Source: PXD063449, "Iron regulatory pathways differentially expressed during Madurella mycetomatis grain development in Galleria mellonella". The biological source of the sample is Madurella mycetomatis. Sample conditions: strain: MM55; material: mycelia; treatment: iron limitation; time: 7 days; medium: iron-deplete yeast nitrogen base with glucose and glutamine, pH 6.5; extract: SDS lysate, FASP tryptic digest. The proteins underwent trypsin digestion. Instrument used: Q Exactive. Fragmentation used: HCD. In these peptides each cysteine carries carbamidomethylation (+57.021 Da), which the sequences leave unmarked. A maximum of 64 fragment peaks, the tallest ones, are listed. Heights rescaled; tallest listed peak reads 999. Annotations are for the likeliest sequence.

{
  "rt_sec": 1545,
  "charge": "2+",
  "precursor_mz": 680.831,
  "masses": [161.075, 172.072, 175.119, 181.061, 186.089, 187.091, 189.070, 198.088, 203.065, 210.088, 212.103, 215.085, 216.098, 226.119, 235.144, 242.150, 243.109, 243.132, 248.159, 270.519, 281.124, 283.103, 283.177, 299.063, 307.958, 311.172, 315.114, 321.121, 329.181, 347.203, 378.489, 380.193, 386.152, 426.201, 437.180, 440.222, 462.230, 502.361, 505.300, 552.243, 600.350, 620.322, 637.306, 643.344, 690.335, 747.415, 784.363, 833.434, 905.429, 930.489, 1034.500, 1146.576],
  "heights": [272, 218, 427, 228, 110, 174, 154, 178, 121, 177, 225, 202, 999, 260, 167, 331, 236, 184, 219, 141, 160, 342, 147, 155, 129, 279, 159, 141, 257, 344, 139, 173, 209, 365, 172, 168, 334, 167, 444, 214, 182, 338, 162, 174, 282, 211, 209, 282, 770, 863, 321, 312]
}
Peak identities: 930.489 (y10), 505.300 (y5), 426.201 (int PGGVD), 620.322 (y6), 833.434 (y9), 311.172 (int PGGV), 161.075 (a2), 226.119 (int APG), 243.109 (int GNA), 212.103 (int PGG), 248.159 (y2), 380.193 (y8-17^2), 189.070 (b2)
Sequences that fit:
- GMGNAPGGVDGSLTK (fairly confident)
Mods: none
Chemical formula: C55H93N17O21S
Cleavages seen: 6 of 14
Neutral mass: 1359.647 Da